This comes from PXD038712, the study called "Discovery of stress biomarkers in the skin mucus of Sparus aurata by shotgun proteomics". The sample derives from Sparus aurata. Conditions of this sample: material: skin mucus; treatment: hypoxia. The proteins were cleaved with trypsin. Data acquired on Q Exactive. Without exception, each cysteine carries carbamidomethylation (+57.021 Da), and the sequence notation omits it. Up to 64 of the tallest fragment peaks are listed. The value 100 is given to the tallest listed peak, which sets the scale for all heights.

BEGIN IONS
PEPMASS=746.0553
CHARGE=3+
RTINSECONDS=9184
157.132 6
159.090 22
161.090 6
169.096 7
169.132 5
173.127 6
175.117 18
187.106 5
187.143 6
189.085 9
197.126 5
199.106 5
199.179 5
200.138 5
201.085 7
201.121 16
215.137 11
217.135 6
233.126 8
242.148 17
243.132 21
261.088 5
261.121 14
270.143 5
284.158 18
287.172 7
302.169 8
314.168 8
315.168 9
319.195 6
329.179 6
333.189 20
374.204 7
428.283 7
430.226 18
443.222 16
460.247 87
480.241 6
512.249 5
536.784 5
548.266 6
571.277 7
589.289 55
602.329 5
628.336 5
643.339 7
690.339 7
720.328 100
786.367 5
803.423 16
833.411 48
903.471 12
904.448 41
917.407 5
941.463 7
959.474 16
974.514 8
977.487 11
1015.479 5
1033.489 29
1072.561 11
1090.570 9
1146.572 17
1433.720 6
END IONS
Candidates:
* TSIQPYISSILEALMEPTSR (confidence 99%)
Formula: C98H162N24O33S; Monoisotopic mass: 2235.1457 Da; Precursor mass error: -0.7 ppm; Matched intensity: 78%; Bond coverage: 14 of 19; Protein match: Niban apoptosis regulator 2a (NIBAN2, A0A671YY42); Location: 328-347; Organism: Sparus aurata; Order not fixed by the main ion series: T1-S2, P5-Y6, P17-S19
Peak assignments:
161.090	a2
173.127	int SI-CO
175.117	y1
189.085	b2
199.106	int PT
201.085	int EA
201.121	int SI
215.137	int LE-CO
233.126	int PY-CO
242.148	int IQ
243.132	int LE
261.088	int ME
261.121	int PY
284.158	b3-H2O
302.169	b3
314.168	int LEA
329.179	int SIQ
374.204	int PYI
430.226	b4
443.222	y4-NH3
460.247	y4
548.266	int PYISS
571.277	y5-H2O
589.289	y5
690.339	b6
720.328	y6
803.423	b7
833.411	y7
904.448	y8
959.474	b9-H2O
977.487	b9
1015.479	y9-H2O
1033.489	y9
1072.561	b10-H2O
1090.570	b10
1146.572	y10
1433.720	y13